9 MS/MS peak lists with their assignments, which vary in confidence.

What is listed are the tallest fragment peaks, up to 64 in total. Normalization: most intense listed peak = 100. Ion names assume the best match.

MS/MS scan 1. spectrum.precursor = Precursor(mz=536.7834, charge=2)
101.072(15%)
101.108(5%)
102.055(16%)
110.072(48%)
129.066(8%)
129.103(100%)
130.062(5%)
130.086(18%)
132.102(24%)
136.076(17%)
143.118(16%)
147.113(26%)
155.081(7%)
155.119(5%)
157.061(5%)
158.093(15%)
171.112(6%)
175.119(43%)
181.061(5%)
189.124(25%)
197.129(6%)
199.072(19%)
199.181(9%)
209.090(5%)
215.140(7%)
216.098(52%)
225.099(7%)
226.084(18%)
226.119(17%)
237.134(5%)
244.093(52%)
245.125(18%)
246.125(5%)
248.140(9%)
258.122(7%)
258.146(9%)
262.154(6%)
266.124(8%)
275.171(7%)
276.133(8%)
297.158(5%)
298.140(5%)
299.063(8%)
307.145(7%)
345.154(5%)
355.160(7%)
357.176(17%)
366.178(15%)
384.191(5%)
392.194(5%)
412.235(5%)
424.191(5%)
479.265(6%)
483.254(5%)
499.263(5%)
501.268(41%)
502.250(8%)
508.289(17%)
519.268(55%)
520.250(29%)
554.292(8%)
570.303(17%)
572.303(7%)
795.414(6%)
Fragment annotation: y_1 +I = 132.102, y_2 +G = 189.124, b_4 = 501.268, b_5 +A = 572.303, y_2-H2O = 171.112, y_3-H2O = 258.146, b_2-H2O = 226.119, b_3-H2O = 355.160, b_4-H2O = 483.254, b_5-H2O = 554.292, a_1 = 101.108, imm. E = 102.055
Match: KDEKAPGASGI, 0.75 or anything else, 0.25
Measured neutral mass: 1071.552 Da

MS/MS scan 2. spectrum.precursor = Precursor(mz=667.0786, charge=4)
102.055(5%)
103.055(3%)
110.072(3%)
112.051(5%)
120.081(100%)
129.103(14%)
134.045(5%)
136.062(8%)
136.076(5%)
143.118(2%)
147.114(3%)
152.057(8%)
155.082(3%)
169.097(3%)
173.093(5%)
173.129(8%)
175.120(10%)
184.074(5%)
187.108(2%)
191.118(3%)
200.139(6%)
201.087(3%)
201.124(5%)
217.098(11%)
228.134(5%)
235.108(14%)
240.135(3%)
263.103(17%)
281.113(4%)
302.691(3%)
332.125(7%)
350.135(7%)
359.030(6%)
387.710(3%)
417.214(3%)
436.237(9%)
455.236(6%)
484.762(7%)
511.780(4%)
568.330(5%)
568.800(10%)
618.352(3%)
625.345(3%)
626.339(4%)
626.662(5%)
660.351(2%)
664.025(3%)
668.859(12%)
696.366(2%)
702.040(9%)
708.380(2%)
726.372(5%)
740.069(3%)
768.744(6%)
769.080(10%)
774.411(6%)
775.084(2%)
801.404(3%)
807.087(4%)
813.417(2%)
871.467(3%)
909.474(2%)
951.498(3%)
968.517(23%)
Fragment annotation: no ion series assigned
Match: no peptide assigned
Measured neutral mass: 2664.285 Da

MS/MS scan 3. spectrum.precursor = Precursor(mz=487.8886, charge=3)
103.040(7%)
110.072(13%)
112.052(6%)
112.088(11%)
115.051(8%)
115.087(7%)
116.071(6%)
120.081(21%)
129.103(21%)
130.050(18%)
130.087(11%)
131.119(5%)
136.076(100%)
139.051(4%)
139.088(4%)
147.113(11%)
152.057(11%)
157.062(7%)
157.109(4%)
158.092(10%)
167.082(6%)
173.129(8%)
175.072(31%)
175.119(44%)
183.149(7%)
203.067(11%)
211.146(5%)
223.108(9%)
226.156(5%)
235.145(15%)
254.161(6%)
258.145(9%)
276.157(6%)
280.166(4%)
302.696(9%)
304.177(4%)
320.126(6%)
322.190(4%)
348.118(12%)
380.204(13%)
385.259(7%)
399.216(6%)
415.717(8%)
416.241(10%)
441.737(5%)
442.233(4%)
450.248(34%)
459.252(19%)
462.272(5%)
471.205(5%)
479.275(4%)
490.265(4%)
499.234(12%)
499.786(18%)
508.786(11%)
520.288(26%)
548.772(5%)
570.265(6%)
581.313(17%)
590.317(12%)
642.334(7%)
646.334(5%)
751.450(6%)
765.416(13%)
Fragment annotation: y_1 +R = 175.119, y_2 +F = 322.190, y_4 +PT = 520.288, y_8^2 = 499.234, y_9^2 +V = 548.772, b_2 +DS = 203.067, y_1-H2O = 157.109, y_1-NH3 = 158.092, y_2-H2O = 304.177, y_6-H3PO4 = 646.334, y_8-H3PO4^2 = 450.248, y_9-H3PO4^2 = 499.786, y_10-H3PO4^2 = 581.313, b_3-H2O = 348.118, a_2 = 175.072, int PR = 254.161, imm. R-NH3 = 112.088, imm. F = 120.081, imm. Y = 136.076
Match: DSYVPRGS[Phospho]PTFR, 0.75 or anything else, 0.25
Measured neutral mass: 1460.644 Da

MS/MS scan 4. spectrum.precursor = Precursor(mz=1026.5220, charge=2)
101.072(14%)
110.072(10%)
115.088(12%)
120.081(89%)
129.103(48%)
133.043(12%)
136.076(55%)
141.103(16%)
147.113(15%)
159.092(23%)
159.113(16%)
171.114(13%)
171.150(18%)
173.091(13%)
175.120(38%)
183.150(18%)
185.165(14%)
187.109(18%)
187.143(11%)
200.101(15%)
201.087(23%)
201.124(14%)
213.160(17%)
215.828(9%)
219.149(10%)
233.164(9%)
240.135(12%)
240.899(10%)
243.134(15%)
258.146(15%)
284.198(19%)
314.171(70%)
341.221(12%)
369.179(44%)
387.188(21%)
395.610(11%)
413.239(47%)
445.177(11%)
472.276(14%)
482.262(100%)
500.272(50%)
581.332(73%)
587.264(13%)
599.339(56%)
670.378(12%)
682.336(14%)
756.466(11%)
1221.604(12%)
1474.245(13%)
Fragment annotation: no ion series assigned
Match: no peptide assigned
Measured neutral mass: 2051.029 Da

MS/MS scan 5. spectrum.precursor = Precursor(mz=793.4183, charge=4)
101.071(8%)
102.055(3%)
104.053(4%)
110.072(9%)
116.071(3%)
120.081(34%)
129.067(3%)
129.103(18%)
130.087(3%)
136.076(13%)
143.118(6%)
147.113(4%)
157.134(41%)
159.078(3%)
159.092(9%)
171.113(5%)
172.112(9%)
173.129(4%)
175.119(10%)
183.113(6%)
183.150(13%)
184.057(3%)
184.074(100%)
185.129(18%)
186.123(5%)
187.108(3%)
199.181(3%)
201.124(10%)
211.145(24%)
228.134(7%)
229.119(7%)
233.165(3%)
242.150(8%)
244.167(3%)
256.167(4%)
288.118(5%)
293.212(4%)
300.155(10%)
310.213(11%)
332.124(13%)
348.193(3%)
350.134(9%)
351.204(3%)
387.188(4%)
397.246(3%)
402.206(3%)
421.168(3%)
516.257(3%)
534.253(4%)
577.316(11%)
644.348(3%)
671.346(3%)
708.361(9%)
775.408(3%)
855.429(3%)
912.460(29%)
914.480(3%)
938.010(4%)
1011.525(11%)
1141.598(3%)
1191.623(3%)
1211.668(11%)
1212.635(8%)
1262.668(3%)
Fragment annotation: no ion series assigned
Match: unknown
Measured neutral mass: 3169.644 Da

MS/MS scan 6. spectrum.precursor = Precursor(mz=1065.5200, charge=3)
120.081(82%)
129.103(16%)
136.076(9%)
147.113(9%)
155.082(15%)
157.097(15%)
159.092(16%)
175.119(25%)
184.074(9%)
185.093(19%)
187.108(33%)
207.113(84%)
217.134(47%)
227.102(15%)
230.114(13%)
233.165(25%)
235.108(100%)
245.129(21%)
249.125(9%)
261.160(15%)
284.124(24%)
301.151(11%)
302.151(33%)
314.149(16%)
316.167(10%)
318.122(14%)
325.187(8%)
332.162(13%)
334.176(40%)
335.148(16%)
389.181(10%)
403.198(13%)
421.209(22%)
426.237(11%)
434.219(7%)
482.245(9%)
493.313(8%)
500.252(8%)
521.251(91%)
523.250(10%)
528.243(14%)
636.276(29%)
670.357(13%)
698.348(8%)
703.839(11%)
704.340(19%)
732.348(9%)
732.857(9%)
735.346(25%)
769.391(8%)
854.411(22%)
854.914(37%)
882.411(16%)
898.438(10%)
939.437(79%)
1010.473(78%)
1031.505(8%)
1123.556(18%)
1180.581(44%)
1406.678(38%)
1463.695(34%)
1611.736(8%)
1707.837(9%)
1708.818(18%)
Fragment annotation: no ion series assigned
Match: not identified
Measured neutral mass: 3193.538 Da

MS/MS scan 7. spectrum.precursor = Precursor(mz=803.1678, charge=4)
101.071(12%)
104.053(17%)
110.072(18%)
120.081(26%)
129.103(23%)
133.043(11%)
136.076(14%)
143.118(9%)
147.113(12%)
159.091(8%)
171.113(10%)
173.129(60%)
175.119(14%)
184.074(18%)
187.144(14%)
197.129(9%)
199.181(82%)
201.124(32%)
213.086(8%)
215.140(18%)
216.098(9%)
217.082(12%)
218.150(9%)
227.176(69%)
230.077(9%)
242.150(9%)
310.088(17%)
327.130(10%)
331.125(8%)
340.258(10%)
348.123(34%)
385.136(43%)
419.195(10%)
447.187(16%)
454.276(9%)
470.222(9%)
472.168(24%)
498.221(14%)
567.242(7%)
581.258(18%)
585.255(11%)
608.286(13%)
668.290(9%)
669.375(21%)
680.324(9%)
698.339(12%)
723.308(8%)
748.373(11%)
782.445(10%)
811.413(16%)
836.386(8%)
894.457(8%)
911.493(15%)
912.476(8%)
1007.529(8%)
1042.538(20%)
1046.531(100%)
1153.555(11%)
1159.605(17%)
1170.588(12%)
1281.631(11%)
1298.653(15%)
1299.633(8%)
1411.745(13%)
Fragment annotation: no ion series assigned
Match: none found
Measured neutral mass: 3208.642 Da

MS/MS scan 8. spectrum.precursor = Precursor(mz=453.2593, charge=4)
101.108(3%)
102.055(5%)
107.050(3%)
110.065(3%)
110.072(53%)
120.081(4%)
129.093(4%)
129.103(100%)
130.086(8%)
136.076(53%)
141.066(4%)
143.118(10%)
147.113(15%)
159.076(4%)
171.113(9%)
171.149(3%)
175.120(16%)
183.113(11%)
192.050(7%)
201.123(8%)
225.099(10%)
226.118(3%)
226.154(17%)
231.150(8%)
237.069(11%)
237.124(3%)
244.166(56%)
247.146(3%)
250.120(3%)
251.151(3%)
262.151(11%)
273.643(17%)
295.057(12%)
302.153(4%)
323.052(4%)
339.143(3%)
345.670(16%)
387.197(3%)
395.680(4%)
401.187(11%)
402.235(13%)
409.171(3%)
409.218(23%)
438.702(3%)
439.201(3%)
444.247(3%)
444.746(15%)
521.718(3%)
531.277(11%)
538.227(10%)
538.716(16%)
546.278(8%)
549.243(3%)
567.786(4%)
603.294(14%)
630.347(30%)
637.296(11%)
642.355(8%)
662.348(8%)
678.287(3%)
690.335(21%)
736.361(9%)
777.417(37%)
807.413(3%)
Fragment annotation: no ion series assigned
Match: unassigned
Measured neutral mass: 1809.008 Da

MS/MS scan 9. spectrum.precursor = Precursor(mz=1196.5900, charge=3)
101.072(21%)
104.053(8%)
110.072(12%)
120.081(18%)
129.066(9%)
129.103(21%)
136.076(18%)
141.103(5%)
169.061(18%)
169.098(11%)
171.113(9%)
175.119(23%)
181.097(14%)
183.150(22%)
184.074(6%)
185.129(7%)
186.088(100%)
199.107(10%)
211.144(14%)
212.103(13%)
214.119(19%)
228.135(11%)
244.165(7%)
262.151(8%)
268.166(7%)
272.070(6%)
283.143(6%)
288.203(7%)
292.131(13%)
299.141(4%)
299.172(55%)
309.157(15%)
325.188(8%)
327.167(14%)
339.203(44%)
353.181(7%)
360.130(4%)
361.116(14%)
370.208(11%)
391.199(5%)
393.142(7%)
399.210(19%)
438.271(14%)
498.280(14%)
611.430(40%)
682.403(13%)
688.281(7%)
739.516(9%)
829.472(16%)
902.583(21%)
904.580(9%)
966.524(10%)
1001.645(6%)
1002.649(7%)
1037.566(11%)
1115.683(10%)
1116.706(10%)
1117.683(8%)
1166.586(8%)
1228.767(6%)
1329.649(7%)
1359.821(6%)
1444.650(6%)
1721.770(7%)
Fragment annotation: no ion series assigned
Match: unknown
Measured neutral mass: 3586.748 Da

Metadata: Material from Neurospora crassa was analysed. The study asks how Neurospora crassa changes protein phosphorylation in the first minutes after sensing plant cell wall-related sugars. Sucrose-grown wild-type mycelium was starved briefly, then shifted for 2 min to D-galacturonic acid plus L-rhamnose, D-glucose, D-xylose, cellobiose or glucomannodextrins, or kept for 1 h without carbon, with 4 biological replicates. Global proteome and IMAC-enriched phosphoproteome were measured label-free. Digestion: trypsin. Acquisition instrument: Q Exactive.